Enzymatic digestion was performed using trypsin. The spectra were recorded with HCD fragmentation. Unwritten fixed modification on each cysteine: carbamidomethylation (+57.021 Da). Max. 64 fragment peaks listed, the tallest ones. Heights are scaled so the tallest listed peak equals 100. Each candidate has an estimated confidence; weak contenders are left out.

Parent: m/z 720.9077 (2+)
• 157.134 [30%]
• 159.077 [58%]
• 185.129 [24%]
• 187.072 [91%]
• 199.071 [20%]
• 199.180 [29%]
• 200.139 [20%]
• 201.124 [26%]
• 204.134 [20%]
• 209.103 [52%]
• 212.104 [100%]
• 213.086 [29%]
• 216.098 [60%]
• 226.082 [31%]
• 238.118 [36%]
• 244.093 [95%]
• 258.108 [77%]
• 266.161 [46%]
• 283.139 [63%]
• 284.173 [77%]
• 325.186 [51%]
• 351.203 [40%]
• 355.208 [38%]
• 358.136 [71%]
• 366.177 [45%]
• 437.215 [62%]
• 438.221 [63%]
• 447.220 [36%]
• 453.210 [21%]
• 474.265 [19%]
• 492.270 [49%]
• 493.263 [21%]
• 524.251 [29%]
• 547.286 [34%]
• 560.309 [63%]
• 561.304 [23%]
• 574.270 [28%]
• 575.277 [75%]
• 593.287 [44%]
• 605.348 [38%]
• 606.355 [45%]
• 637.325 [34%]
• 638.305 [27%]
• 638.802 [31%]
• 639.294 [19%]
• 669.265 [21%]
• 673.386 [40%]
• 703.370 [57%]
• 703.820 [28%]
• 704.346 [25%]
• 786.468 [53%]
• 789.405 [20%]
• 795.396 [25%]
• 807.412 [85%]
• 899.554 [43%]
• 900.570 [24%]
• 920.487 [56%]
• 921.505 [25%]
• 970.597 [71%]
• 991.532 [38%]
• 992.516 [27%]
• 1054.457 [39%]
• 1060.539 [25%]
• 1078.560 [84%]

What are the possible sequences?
{"NENLALLILNEGK": "99%"}

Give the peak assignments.
204.134	y2
447.220	y4
560.309	y5
673.386	y6
786.468	y7
899.554	y8
970.597	y9
244.093	b2
358.136	b3
226.082	b2-H2O
453.210	b4-H2O
524.251	b5-H2O
637.325	b6-H2O
638.305	b6-NH3
216.098	a2